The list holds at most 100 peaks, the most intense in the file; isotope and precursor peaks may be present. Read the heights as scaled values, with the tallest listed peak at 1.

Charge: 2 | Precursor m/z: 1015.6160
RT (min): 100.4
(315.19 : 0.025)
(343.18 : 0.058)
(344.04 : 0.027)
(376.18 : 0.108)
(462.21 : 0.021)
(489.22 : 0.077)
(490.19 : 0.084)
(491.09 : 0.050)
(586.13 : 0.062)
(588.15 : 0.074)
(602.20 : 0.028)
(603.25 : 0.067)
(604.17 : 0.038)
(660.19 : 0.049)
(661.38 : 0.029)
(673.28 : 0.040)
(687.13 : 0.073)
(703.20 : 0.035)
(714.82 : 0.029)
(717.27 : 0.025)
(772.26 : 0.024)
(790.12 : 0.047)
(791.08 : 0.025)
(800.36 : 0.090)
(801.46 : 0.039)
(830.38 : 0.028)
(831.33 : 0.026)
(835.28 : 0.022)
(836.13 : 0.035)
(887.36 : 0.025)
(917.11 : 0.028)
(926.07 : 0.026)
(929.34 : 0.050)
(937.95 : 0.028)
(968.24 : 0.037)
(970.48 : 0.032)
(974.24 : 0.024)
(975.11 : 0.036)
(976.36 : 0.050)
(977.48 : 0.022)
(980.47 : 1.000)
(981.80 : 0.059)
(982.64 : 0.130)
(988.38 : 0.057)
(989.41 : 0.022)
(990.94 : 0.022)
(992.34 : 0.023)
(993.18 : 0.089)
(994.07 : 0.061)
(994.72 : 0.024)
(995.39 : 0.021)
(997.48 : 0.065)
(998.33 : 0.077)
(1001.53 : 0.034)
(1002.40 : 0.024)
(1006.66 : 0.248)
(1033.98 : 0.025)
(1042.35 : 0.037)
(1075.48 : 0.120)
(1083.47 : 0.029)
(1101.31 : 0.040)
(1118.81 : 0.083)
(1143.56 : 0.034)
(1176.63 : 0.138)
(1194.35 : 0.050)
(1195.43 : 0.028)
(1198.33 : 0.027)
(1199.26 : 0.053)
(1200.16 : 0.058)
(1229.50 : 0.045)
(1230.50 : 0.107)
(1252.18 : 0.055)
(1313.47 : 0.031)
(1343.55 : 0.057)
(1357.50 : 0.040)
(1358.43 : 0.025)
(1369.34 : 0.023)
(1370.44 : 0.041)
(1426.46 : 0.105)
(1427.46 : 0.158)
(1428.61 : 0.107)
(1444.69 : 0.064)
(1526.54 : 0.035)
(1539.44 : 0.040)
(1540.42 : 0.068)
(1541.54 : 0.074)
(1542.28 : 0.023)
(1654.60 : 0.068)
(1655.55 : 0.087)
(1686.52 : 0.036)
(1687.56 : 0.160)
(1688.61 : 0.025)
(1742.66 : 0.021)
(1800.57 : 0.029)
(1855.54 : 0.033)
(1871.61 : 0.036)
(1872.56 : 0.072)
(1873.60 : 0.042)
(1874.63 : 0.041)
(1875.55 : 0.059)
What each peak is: 343.18 [b1]; 376.18 [y1]; 489.22 [y2]; 586.13 [b3]; 602.20 [y3]; 673.28 [y4]; 687.13 [b4]; 772.26 [a5]; 800.36 [b5]; 887.36 [b6]; 929.34 [y6]; 988.38 [b7]; 989.41 [b7 iso1]; 1006.66 [precursor-H2O²⁺]; 1042.35 [y7]; 1083.47 [b8-H2O]; 1101.31 [b8]; 1143.56 [y8]; 1229.50 [b9]; 1230.50 [y9]; 1343.55 [y10]; 1357.50 [b10]; 1358.43 [b10 iso1]; 1426.46 [y11-H2O]; 1427.46 [y11-NH3]; 1444.69 [y11]; 1541.54 [b12]; 1654.60 [b13]; 1655.55 [b13 iso1]; 1687.56 [y13]; 1688.61 [y13 iso1]
What it could be:
#1 [TMT6plex]-LNETISTLQQAILK[TMT6plex] | high
Mods: a TMT 6/10/11-plex tag on the N-terminus and a TMT 6/10/11-plex tag on K14; Monoisotopic mass: 2029.2189 Da; Cleavages seen: 12 of 13; Source protein: Calmodulin-regulated spectrin-associated protein 1 (Camsap1, A2AHC3); Position in protein: 1016-1029; Organism: Mus musculus; Observed mass: 2029.217 Da; Order taken from the database: N2-E3

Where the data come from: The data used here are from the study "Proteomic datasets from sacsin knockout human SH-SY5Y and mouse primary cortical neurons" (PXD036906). Organism: Mus musculus. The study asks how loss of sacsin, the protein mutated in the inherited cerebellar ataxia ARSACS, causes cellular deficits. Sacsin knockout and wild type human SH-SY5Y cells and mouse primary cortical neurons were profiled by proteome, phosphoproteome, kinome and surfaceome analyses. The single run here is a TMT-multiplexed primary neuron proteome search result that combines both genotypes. Proteolysis: trypsin. MS2 fragmentation method: CID. Fragment m/z values are accurate only to about 0.5.